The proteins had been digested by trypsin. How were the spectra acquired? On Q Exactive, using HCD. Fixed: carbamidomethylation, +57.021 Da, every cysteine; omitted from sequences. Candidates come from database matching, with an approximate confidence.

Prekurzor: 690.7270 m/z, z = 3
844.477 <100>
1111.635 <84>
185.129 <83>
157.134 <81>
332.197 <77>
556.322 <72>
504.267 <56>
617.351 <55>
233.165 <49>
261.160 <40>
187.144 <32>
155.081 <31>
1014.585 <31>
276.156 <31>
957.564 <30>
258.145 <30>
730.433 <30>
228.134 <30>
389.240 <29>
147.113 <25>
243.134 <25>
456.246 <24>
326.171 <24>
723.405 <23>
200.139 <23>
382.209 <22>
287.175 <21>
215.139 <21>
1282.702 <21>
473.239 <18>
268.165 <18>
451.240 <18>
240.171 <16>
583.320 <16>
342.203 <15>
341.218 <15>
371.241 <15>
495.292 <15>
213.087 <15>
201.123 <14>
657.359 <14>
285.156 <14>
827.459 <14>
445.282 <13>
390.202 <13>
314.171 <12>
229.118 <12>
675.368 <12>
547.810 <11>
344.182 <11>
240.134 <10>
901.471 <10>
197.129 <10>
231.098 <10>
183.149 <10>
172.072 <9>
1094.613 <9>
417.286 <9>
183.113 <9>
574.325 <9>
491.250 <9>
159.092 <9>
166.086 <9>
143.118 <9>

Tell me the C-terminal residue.
K (lysine).

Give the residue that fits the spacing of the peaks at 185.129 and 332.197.
Observed 147.068, residue mass 147.068, matched to phenylalanine (F).

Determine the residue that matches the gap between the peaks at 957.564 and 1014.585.
The observed gap, 57.021, agrees with the residue mass of glycine (G), 57.021.

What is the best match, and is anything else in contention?
AIFIETIGNPGINLIDIEK
Chance of being right: 90%

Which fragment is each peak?
y1 147.113, y2 276.156, y3 389.240, y4 504.267, y5 617.351, y6 730.433, y7 844.477, y8 957.564, y9 1014.585, y10 1111.635, y10(2+) 556.322, y12 1282.702, b2 185.129, b3 332.197, b4 445.282, b5 574.325, b6 675.368, y2-H2O 258.145, y10-NH3 1094.613, y10-NH3(2+) 547.810, b6-H2O 657.359, b8-H2O 827.459, a2 157.134, a4 417.286, int. PG 155.081, int. GN 172.072, int. TI-CO 187.144, int. TI-H2O 197.129, int. IN-CO 200.139, int. ID-CO 201.123, int. ET-H2O 213.087, int. TI 215.139, int. IN 228.134, int. ID 229.118, int. ET 231.098, int. IF-CO 233.165, int. IE 243.134, int. IF 261.160, int. PGI 268.165, int. IGN 285.156, int. IET-H2O 326.171, int. INL 341.218, int. LID 342.203, int. IET 344.182, int. IGNP 382.209, int. FIE 390.202, int. NLID 456.246, int. FIET 491.250, int. PGINL 495.292

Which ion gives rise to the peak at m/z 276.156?
m/z 276.156 is due to y2, that is, the last 2 residues (EK), charge 1+.

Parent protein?
Methionine gamma-lyase MdeA (mdeA, L7VPS5, Thermoclostridium stercorarium), residues 167 to 185.